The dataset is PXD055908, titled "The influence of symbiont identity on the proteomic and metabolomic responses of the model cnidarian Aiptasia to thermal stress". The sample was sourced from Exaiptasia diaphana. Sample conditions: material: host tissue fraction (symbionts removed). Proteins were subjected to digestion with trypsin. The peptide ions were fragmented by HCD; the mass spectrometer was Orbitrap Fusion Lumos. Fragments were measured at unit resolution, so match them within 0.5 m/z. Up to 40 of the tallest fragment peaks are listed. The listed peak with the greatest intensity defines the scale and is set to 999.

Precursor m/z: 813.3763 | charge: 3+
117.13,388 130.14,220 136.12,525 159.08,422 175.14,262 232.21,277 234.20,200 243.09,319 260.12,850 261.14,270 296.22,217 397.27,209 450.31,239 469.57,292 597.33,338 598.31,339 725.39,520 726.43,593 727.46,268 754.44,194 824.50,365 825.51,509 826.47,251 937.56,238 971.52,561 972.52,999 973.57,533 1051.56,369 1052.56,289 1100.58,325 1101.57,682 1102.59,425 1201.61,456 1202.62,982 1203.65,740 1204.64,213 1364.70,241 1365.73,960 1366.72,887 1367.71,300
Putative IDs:
1. VFGLQFYGEC[+57.0215]WGGPSGEAVYSK 0.60
2. none of these 0.40
Peak labels: 234.20 is y2 | 397.27 is y3 | 937.56 is y9 | 469.57 is y9^2 | 1051.56 is y11 | 1201.61 is b10 | 130.14 is y1-NH3 | 136.12 is immonium Y | 159.08 is immonium W | 1052.56 is y11 isotope